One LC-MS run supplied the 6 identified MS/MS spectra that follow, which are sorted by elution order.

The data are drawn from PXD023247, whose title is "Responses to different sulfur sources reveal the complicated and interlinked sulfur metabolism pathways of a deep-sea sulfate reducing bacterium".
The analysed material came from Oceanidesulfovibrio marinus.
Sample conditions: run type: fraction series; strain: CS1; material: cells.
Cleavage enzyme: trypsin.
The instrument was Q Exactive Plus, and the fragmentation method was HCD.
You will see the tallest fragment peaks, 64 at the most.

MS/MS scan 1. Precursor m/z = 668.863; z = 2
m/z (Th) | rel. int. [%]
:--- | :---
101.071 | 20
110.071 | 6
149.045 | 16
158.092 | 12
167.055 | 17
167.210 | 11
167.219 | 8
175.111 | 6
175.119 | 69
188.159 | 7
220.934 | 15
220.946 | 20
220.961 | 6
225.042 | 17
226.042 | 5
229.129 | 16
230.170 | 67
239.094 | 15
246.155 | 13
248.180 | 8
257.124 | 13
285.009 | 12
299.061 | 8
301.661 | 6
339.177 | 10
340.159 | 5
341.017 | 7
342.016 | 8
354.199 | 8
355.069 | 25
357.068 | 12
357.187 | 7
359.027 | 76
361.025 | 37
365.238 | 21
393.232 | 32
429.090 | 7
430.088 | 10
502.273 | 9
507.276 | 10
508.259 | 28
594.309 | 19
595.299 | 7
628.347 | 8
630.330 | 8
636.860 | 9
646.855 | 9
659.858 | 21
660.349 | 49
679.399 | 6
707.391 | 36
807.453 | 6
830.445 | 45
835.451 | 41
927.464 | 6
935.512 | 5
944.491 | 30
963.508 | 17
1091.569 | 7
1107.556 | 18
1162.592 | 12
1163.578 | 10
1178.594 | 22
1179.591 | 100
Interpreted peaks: [(101.071, "Imm-Q"), (158.092, "y1-NH3"), (175.119, "y1"), (229.129, "y2-NH3"), (230.170, "cleaved tag"), (246.155, "y2"), (357.187, "y3-NH3"), (365.238, "a1"), (393.232, "b1"), (502.273, "y4"), (507.276, "b2"), (594.309, "b3"), (630.330, "y5"), (659.858, "p-H2O 2+"), (660.349, "p-NH3 2+"), (679.399, "a4"), (707.391, "b4"), (807.453, "a5"), (830.445, "y7"), (835.451, "b5"), (927.464, "y8-NH3"), (935.512, "a6"), (944.491, "y8"), (963.508, "b6"), (1091.569, "b7"), (1162.592, "b8")]
Candidates, best first: {"[TMT6plex]-YNSLQQQAR": "secure, 99%"}
PTMs: a TMT 6/10/11-plex tag on the N-terminus; Matched intensity: 49%; Bond coverage: 8 of 8; Neutral mass: 1335.711 Da

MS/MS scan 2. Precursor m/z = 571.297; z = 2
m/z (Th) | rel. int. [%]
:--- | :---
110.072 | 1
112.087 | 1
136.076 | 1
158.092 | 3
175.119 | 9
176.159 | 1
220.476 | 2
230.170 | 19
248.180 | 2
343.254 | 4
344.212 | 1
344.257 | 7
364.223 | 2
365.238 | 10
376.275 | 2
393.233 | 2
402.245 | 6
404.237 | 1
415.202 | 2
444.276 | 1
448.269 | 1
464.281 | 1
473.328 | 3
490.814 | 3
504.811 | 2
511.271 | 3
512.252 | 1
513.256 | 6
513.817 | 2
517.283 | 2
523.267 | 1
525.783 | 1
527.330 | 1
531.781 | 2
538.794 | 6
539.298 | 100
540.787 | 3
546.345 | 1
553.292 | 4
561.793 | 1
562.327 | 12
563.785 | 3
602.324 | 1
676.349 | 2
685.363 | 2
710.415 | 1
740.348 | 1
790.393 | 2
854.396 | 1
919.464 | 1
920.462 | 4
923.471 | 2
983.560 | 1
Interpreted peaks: [(112.087, "Imm-R-NH3"), (136.076, "Imm-Y"), (158.092, "y1-NH3"), (175.119, "y1"), (230.170, "cleaved tag"), (365.238, "a1"), (393.233, "b1"), (402.245, "y4"), (539.298, "p-CH4SO 2+"), (602.324, "y6"), (676.349, "b4-CH4SO"), (685.363, "y7-CH4SO"), (740.348, "b4"), (790.393, "b6-CH4SO"), (854.396, "b6")]
Candidates, best first: {"[TMT6plex]-YM[Oxidation]AEGGLR": "probable, 90%"}
PTMs: a TMT 6/10/11-plex tag on the N-terminus and oxidation on M2; Matched intensity: 63%; Bond coverage: 5 of 7; Neutral mass: 1140.579 Da

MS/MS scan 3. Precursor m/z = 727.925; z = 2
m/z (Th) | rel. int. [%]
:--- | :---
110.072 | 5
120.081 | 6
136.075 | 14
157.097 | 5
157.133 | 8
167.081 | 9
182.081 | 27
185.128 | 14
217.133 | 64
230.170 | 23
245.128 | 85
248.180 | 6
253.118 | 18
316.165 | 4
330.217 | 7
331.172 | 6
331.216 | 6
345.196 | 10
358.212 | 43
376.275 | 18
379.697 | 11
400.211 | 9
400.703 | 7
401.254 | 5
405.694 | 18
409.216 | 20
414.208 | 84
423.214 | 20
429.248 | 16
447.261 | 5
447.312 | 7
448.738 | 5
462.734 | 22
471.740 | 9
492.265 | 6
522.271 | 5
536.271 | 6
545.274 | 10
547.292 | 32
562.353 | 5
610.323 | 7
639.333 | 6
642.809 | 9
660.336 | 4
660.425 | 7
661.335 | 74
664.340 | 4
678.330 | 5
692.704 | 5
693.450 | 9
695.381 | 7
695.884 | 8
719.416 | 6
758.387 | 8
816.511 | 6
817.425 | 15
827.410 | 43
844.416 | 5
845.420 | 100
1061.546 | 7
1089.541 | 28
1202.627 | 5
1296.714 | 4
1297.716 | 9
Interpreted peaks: [(120.081, "Imm-F"), (230.170, "cleaved tag"), (345.196, "b1"), (376.275, "y1"), (447.312, "y2"), (492.265, "b2"), (639.333, "b3"), (660.425, "y4"), (719.416, "p-NH3 2+"), (816.511, "y6")]
Candidates, best first: {"[TMT6plex]-DFFGVNVAK[TMT6plex]": "probable, 90%"}
PTMs: a TMT 6/10/11-plex tag on the N-terminus and a TMT 6/10/11-plex tag on K9; Matched intensity: 9%; Bond coverage: 6 of 8; Neutral mass: 1453.835 Da

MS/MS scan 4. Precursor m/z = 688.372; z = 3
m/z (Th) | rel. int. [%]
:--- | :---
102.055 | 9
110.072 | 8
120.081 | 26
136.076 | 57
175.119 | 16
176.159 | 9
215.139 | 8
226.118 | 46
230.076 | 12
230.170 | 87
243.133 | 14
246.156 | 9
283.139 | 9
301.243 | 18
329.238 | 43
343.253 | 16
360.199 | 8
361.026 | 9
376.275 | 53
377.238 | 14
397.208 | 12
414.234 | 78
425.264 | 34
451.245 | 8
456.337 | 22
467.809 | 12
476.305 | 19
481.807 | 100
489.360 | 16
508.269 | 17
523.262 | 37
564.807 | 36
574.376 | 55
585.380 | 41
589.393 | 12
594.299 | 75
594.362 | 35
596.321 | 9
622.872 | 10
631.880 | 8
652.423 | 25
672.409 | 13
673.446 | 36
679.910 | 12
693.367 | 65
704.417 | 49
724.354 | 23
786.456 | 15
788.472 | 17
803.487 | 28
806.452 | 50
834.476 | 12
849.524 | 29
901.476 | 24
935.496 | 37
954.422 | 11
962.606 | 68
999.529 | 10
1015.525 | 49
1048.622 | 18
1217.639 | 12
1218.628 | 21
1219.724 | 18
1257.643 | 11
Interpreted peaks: [(102.055, "Imm-E"), (136.076, "Imm-Y"), (175.119, "y1"), (230.170, "cleaved tag"), (246.156, "y2"), (343.253, "b1"), (360.199, "y3"), (456.337, "b2"), (523.262, "y4"), (585.380, "b3"), (594.299, "y5"), (672.409, "b4"), (693.367, "y6"), (786.456, "b5"), (806.452, "y7"), (901.476, "b6"), (935.496, "y8"), (1015.525, "b7"), (1257.643, "b9")]
Candidates, best first: {"[TMT6plex]-ILESNDNLELVAYNAR": "secure, 99%"}
PTMs: a TMT 6/10/11-plex tag on the N-terminus; Matched intensity: 36%; Bond coverage: 15 of 15; Neutral mass: 2062.094 Da
Probable second peptide in the scan: [TMT6plex]-VFIDVPTK[TMT6plex], charge 2, m/z 688.93; its peaks: y1 376.275, b2 476.305, y3 574.376, b3 589.393, y4 673.446, b4 704.417, y5 788.472, b5 803.487, y7 1048.622

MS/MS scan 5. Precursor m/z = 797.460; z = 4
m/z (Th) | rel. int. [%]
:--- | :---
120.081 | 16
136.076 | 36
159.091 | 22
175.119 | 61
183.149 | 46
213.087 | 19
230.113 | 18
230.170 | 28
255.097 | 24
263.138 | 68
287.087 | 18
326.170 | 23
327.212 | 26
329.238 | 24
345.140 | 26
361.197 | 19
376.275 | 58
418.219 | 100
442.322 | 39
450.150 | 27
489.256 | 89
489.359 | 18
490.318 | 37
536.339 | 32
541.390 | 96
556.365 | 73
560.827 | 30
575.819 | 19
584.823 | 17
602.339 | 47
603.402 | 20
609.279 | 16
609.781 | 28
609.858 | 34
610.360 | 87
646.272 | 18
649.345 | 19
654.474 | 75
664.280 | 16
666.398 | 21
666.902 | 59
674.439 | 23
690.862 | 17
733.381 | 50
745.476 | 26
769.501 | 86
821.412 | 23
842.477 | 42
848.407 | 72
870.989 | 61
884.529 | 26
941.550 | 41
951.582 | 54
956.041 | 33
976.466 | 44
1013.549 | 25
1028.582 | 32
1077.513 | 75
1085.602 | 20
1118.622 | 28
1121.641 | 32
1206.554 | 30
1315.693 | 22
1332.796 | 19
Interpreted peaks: [(230.170, "cleaved tag"), (326.170, "PID internal"), (329.238, "b1"), (376.275, "y1"), (442.322, "b2"), (489.359, "y2"), (536.339, "y7 2+"), (556.365, "b3"), (842.477, "y13 2+"), (870.989, "y14 2+"), (951.582, "b7"), (956.041, "y16 2+"), (1013.549, "y17 2+"), (1118.622, "y19 2+")]
Candidates, best first: {"[TMT6plex]-VINPLGQPIDGLGPIEASDTRPVELK[TMT6plex]": "probable, 90%"}
PTMs: a TMT 6/10/11-plex tag on the N-terminus and a TMT 6/10/11-plex tag on K26; Matched intensity: 22%; Bond coverage: 11 of 25; Neutral mass: 3185.811 Da

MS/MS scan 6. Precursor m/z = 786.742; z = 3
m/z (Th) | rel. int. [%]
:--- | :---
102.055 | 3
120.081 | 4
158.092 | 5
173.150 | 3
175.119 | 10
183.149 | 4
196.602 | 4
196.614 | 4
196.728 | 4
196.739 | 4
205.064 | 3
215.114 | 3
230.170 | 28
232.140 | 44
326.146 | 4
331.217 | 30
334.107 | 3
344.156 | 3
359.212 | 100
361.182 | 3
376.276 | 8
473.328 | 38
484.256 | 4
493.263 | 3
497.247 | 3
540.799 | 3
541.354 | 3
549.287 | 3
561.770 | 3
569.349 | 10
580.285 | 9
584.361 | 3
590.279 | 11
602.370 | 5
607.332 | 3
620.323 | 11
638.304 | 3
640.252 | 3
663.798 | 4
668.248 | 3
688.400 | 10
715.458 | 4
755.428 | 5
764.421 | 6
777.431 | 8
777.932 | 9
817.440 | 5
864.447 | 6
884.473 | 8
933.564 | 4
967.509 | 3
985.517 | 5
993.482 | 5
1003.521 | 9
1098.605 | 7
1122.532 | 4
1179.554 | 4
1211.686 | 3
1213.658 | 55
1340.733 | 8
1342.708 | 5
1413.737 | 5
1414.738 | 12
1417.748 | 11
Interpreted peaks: [(102.055, "Imm-E"), (120.081, "Imm-F"), (230.170, "cleaved tag"), (376.276, "y1"), (473.328, "y2"), (549.287, "b3"), (584.361, "y3-H2O"), (602.370, "y3"), (620.323, "b4"), (715.458, "y4"), (864.447, "b6"), (933.564, "y6"), (993.482, "b7"), (1122.532, "b8"), (1179.554, "b9")]
Candidates, best first: {"[TMT6plex]-GFDAPFEEGM[Oxidation]VFALEPK[TMT6plex]": "secure, 99%"}
PTMs: a TMT 6/10/11-plex tag on the N-terminus, oxidation on M10 and a TMT 6/10/11-plex tag on K17; Matched intensity: 22%; Bond coverage: 11 of 16; Neutral mass: 2357.204 Da
Probable second peptide in the scan: [TMT6plex]-EPIWETLIEGR, charge 2, m/z 786.44; its peaks: y1 175.119, y2 232.140, y3 361.182, b3 569.349, y6 688.400, b4 755.428, y7 817.440, b5 884.473, b6 985.517, y8 1003.521, b7 1098.605, b8 1211.686, y10 1213.658, b9 1340.733